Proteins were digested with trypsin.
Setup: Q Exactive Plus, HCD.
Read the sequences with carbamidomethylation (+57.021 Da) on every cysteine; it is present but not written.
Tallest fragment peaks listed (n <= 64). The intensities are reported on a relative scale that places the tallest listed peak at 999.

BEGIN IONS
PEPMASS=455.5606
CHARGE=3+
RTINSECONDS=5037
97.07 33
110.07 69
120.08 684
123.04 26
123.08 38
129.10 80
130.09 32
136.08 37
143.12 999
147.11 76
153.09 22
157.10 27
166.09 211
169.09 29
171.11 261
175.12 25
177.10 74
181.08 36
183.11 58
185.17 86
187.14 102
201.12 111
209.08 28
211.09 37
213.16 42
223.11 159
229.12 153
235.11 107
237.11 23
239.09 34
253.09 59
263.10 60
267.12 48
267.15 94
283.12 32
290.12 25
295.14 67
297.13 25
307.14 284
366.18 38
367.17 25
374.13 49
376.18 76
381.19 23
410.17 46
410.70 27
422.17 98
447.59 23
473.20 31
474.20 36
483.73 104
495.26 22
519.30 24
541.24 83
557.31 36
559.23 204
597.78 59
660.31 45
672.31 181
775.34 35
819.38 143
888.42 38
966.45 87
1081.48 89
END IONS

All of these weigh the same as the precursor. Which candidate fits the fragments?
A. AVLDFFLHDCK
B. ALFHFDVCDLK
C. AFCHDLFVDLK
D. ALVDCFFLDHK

Candidate A. Number of matched b and y ions: 12 for A, 2 for B, 1 for C and 5 for D.

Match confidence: 99%
Fragment annotation:
imm. H 110.07
imm. F 120.08
y1-H2O 129.10
y1-NH3 130.09
a2 143.12
y1 147.11
b2 171.11
int(VL-CO) 185.17
int(LD-CO) 201.12
int(VL) 213.16
int(LD) 229.12
int(DF-CO) 235.11
int(HD) 253.09
int(DF) 263.10
int(FF-CO) 267.15
y2-NH3 290.12
int(FF) 295.14
y2 307.14
int(LHD) 366.18
int(LDF) 376.18
int(DFF) 410.17
y3 422.17
y7(2+) 483.73
y8(2+) 541.24
y4 559.23
y9(2+) 597.78
y5 672.31
y6 819.38
y7 966.45
y8 1081.48